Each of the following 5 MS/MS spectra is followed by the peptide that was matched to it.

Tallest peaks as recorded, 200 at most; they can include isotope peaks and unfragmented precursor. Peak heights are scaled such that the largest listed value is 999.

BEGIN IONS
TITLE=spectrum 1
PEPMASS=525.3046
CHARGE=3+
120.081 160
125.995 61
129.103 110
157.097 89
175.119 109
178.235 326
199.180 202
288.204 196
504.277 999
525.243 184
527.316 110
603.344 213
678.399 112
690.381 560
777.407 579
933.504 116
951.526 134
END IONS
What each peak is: y1 +R (175.119), y2 +L (288.204), y4 +SE (504.277), y5 +V (603.344), y6 +S (690.381), y7 +S (777.407), y9 +GV (933.504), b5 (527.316), a2 (199.180), internal-GV-CO (129.103), internal-GV (157.097)
Peptide: LLAQTLGVSSVSELR isolated at M+1
Assignment confidence: 99%
Bond coverage: 8 of 14
Order not fixed by the main ion series: L1-T5, G7-V8, S12-E13

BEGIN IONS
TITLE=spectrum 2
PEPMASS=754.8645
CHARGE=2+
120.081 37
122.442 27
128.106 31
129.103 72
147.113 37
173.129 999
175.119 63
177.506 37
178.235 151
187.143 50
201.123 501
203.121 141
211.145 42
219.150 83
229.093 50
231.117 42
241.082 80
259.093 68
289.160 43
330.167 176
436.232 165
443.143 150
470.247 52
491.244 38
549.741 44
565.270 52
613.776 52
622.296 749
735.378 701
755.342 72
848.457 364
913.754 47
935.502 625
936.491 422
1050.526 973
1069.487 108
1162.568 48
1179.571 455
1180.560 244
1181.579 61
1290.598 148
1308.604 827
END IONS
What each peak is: y1 +R (175.119), y2 +N (289.160), y3 +F (436.232), y4 +E (565.270), y5 +G (622.296), y6 +L (735.378), y7 +I (848.457), y8 +S (935.502), y9 +N[Deamidated] (1050.526), y10 +E (1179.571), y11 +E (1308.604), b2 +TV (201.123), b3 +E (330.167), y11-H2O (1290.598), a2 (173.129), internal-EE-H2O (241.082), internal-EE (259.093), immonium F (120.081)
Peptide: TVEEN[Deamidated]SILGEFNR
Assignment confidence: 98%
Bond coverage: 11 of 12
Order not fixed by the main ion series: T1-V2

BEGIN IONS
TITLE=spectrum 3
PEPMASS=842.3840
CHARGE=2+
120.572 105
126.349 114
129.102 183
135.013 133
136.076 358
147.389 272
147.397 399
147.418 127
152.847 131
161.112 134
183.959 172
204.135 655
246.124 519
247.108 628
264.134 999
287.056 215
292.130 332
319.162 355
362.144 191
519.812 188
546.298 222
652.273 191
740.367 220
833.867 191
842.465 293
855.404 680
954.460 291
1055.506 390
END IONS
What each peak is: y2 +GK (204.135), y3 +N[Deamidated] (319.162), y5 +NL (546.298), y7 +GH (740.367), y8 +D (855.404), y9 +V (954.460), y10 +T (1055.506), b2 +QY (292.130), y1-H2O (129.102), a2 (264.134), parent-NH3^2 (833.867), immonium Y (136.076)
Peptide: QYSSYTVDGHNLN[Deamidated]GK
Assignment confidence: 99%
Bond coverage: 8 of 14
Order not fixed by the main ion series: Q1-Y2, S3-Y5, G9-H10, N11-L12, G14-K15

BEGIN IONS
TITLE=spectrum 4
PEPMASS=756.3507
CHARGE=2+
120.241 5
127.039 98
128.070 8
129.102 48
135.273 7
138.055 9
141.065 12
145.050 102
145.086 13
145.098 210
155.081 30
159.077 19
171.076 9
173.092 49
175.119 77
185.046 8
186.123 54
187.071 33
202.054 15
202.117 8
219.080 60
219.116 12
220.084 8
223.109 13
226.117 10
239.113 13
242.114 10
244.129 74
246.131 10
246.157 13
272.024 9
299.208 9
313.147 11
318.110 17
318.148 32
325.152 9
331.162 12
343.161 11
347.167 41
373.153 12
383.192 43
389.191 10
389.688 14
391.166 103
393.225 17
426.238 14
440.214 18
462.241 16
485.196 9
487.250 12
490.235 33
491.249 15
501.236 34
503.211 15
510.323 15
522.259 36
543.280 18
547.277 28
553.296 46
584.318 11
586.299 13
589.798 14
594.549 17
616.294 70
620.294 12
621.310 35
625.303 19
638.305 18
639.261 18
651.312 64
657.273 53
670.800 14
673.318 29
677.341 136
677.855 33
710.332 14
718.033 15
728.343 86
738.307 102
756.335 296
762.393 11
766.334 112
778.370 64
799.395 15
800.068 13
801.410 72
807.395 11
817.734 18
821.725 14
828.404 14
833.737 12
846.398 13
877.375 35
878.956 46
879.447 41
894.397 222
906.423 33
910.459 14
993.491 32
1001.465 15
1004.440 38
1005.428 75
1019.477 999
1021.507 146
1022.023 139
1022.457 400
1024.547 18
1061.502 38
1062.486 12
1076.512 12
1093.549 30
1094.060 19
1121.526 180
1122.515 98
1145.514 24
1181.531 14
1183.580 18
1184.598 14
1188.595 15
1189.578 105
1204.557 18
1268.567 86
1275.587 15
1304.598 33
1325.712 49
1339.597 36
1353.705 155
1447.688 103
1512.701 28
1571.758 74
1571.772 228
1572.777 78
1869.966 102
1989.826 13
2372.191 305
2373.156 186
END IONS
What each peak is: y1 +R (175.119), y2 +A (246.157), y3 +F (393.225), y5 +EE (651.312), y6 +D (766.334), y7 +Q (894.397), y8 +Q (1022.457), y9 +V (1121.526), y10 +M[Oxidation] (1268.567), y11 +A (1339.597), b2 +TA (173.092), b3 +A (244.129), b4 +M[Oxidation] (391.166), b5 +V (490.235), y7-NH3 (877.375), y8-H2O (1004.440), y8-NH3 (1005.428), y10-CH4SO (1204.557), b2-H2O (155.081), b3-H2O (226.117), b4-H2O (373.153), b5-CH4SO (426.238), b7-H2O (728.343), a2 (145.098), a5 (462.241), internal-AM[Oxidation]V (318.148)
Peptide: TAAM[Oxidation]VQQDEEFAR
Assignment confidence: 90%
Bond coverage: 10 of 12
Order not fixed by the main ion series: T1-A2

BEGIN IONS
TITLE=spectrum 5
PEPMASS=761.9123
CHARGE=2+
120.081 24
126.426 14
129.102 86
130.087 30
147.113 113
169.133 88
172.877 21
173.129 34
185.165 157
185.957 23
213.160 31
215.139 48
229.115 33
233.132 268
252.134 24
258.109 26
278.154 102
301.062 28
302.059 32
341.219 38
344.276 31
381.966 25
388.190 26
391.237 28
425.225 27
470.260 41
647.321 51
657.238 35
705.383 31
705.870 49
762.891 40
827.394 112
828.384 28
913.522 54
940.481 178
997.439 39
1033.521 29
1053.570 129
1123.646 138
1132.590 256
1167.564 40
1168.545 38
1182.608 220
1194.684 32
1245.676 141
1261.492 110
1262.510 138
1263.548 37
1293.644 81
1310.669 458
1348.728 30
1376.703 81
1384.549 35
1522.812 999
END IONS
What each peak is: y1 +K (147.113), y2 +M (278.154), y3 +L (391.237), y7 (827.394), y8 +L (940.481), y9 +I (1053.570), y10 +E (1182.608), y11 +Q (1310.669), b2 +IV (213.160), b3 +Q (341.219), b4 +E (470.260), b10 (1132.590), b11 +L (1245.676), b12 +M (1376.703), y1-H2O (129.102), y1-NH3 (130.087), y11-NH3 (1293.644), y11-NH3^2 (647.321), a2 (185.165), a12 (1348.728), parent (1522.812), internal-LT (215.139), internal-QE (258.109)
Peptide: IVQEILTSPELMK, carrying a sodium ion in place of a proton (+21.982 Da) at an undetermined site
Assignment confidence: 90%

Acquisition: Species listed for the study: Spodoptera frugiperda and Trichoplusia ni. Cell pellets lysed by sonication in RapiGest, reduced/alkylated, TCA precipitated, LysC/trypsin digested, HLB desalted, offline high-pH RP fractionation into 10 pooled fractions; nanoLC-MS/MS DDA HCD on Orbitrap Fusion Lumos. Proteins were subjected to digestion with trypsin. Multiply charged fragments may be listed at their singly charged m/z, since the data were charge-deconvoluted.